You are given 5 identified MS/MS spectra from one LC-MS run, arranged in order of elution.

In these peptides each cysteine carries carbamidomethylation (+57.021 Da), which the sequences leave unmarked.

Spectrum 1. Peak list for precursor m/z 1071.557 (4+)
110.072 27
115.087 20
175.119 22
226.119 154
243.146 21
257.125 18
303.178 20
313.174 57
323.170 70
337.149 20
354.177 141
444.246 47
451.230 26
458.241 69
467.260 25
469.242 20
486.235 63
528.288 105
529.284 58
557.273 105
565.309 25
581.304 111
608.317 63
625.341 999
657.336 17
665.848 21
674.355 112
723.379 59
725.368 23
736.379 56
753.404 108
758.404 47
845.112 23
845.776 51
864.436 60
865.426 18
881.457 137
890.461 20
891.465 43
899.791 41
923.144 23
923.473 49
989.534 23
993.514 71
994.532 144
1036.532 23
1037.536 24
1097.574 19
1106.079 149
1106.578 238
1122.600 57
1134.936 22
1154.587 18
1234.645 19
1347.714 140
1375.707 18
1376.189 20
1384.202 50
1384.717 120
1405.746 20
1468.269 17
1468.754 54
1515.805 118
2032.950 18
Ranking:
* KLSDHPPTLPLQQHQHQPQPPQYAPAPQQLQQPPQQR picked at isotope +1 | 90%
Modifications: none
Order not fixed by the main ion series: K1-D4, P6-L9, P10-Q17, P18-Q19, P21-Q22, Y23-A24, P25-A26, P27-Q28, P34-Q35
What each peak is: 625.34 [y5] | 1106.58 [b19 2+ 13C] | 226.12 [int(QP)] | 1106.08 [b19 2+] | 994.53 [y8] | 354.18 [int(QPQ)] | 1347.71 [y11] | 881.46 [y7] | 1515.81 [y13] | 674.36 [y11 2+] | 581.30 [b5] | 753.40 [y6] | 557.27 [int(PPQYA)] | 528.29 [y4] | 993.51 [b17 2+] | 323.17 [int(PQP)] | 608.32 [y5-NH3] | 486.24 [int(PPQY)] | 864.44 [y7-NH3] | 723.38 [int(PQQLQQ)] | 1122.60 [y9] | 313.17 [y5 2+] | 736.38 [y6-NH3] | 1384.20 [b24 2+] | 923.47 [b24 3+ 13C] | 758.40 [y13 2+] | 444.25 [b4] | 110.07 [immonium H] | 451.23 [int(QPQP)] | 467.26 [int(PLQQ)] | 1036.53 [y18 2+] | 923.14 [b24 3+] | 845.11 [b22 3+] | 989.53 [b9] | 175.12 [y1] | 665.85 [y11-NH3 2+] | 303.18 [y2] | 1234.65 [y32 3+] | 1097.57 [b19-NH3 2+] | 1375.71 [b24-NH3 2+] | 1154.59 [b20 2+] | 257.13 [int(QQ)] | 1468.27 [b26 2+]

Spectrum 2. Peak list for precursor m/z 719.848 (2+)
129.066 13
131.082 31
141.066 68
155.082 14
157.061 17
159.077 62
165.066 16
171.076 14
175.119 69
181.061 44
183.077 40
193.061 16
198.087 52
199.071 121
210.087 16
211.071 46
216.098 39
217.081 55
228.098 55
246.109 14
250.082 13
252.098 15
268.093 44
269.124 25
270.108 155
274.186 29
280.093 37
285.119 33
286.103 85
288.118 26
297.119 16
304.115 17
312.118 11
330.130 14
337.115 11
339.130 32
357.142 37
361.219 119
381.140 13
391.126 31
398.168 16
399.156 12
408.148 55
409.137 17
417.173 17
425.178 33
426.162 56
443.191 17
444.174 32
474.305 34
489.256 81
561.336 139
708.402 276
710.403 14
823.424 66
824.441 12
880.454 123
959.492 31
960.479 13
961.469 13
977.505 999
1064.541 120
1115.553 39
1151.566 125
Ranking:
* ASQ[Deamidated]SSPGDFSISVR | 95%
Modifications: deamidation on Q3
Order not fixed by the main ion series: A1-S2
What each peak is: 977.51 [y9] | 708.40 [y6] | 270.11 [b3-H2O] | 561.34 [y5] | 1151.57 [y11] | 880.45 [y8] | 199.07 [int(SQ[Deamidated]-H2O)] | 1064.54 [y10] | 361.22 [y3] | 286.10 [int(SQ[Deamidated]S-H2O)] | 489.26 [y9 2+] | 175.12 [y1] | 141.07 [b2-H2O] | 823.42 [y7] | 159.08 [b2] | 217.08 [int(SQ[Deamidated])] | 357.14 [b4-H2O] | 474.31 [y4] | 444.17 [b5-H2O] | 959.49 [y9-H2O] | 131.08 [a2] | 274.19 [y2] | 288.12 [b3] | 304.12 [int(SQ[Deamidated]S)] | 155.08 [int(PG)] | 960.48 [y9-NH3]

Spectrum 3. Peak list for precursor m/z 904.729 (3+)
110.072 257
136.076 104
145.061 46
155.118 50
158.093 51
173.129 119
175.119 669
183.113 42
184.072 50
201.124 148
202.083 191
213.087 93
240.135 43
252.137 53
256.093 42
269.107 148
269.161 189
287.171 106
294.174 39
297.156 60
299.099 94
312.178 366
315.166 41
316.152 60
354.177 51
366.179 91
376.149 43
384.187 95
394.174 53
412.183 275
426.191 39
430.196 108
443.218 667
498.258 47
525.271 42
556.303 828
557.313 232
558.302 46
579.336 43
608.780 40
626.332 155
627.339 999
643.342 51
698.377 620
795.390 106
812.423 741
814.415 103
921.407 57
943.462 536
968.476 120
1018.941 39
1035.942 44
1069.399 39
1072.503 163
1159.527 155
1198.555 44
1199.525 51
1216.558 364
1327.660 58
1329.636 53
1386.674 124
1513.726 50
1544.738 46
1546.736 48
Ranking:
* [Acetyl]-GGSLDINDGHCGTGLGSEMNAALMHR | 90%
Modifications: acetylation on the N-terminus
Order not fixed by the main ion series: G1-G9, H10-C11, G12-T13
What each peak is: 627.34 [y5] | 556.30 [y4] | 812.42 [y7] | 175.12 [y1] | 443.22 [y3] | 698.38 [y6] | 943.46 [y8] | 312.18 [y2] | 1216.56 [y11] | 110.07 [immonium H] | 1072.50 [y9] | 1159.53 [y10] | 201.12 [int(SL)] | 269.11 [int(MH)] | 1386.67 [y13] | 173.13 [int(SL-CO)] | 795.39 [y7-NH3] | 316.15 [int(SLD)] | 921.41 [y17 2+] | 1329.64 [y12] | 158.09 [y1-NH3] | 1199.53 [y11-NH3] | 1544.74 [y15] | 145.06 [int(GS)] | 1198.56 [y11-H2O] | 183.11 [int(SL-H2O)] | 315.17 [int(GLGS)] | 608.78 [y11 2+] | 426.19 [y3-NH3]

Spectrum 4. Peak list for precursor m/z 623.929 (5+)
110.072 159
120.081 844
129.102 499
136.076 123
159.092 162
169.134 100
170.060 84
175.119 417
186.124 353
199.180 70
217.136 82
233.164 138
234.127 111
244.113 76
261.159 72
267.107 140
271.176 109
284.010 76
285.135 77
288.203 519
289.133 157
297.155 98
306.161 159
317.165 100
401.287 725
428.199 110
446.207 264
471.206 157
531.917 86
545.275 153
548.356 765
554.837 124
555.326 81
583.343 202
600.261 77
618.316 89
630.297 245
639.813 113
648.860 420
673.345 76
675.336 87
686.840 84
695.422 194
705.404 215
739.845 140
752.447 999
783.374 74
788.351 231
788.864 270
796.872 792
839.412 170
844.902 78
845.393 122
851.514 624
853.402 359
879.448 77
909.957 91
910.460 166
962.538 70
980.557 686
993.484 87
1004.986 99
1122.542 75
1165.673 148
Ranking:
* WFHEGLSRHQAENLLMGKEVGFFIIR picked at isotope +1 | 90%
Modifications: none
Order not fixed by the main ion series: W1-E4, G5-Q10, G17-K18
What each peak is: 752.45 [y6] | 120.08 [immonium F] | 796.87 [b13 2+] | 548.36 [y4] | 401.29 [y3] | 980.56 [y8] | 851.51 [y7] | 288.20 [y2] | 648.86 [y11 2+] | 175.12 [y1] | 186.12 [int(GK)] | 446.21 [int(MGKE)] | 788.35 [b13-NH3 2+] | 705.40 [y12 2+] | 583.34 [y10 2+] | 695.42 [y5] | 910.46 [b15 2+ 13C] | 159.09 [immonium W] | 306.16 [a2] | 110.07 [immonium H] | 1165.67 [y10] | 739.85 [b12 2+] | 267.11 [int(HE)] | 233.16 [int(FI-CO)] | 639.81 [b10 2+] | 271.18 [y2-NH3] | 317.17 [int(MGK)] | 909.96 [b15 2+] | 675.34 [b11 2+] | 844.90 [b14-NH3 2+] | 600.26 [b4] | 285.14 [int(FH)] | 261.16 [int(FI)] | 962.54 [y8-H2O]

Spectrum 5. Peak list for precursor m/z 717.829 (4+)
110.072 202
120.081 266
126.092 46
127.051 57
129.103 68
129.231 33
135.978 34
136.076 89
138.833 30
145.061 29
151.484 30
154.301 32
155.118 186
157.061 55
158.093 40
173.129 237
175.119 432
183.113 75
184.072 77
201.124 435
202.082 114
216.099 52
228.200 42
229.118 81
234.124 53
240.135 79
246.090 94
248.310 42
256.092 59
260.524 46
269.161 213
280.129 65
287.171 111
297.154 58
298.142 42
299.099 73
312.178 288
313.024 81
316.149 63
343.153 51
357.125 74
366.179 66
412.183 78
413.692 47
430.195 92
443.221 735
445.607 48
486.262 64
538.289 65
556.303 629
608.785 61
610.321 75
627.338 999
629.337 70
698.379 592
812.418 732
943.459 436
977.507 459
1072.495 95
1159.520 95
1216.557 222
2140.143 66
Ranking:
* [Acetyl]-RGGSLDINDGHCGTGLGSEMNAALMHR | 90%
Modifications: acetylation on the N-terminus
Order not fixed by the main ion series: R1-L16
What each peak is: 627.34 [y5] | 443.22 [y3] | 812.42 [y7] | 556.30 [y4] | 698.38 [y6] | 943.46 [y8] | 201.12 [int(SL)] | 175.12 [y1] | 312.18 [y2] | 173.13 [int(SL-CO)] | 1216.56 [y11] | 110.07 [immonium H] | 202.08 [int(GGS)] | 1072.50 [y9] | 1159.52 [y10] | 246.09 [int(MN)] | 229.12 [int(LD)] | 184.07 [int(GGS-H2O)] | 610.32 [y5-NH3] | 183.11 [int(SL-H2O)] | 538.29 [y4-H2O] | 316.15 [int(SLD)] | 608.79 [y11 2+] | 127.05 [int(GS-H2O)] | 216.10 [int(GTG)] | 298.14 [int(SLD-H2O)] | 158.09 [y1-NH3] | 145.06 [int(GS)]

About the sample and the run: Source organism: Homo sapiens. For digestion, trypsin was used. The data were collected using HCD fragmentation.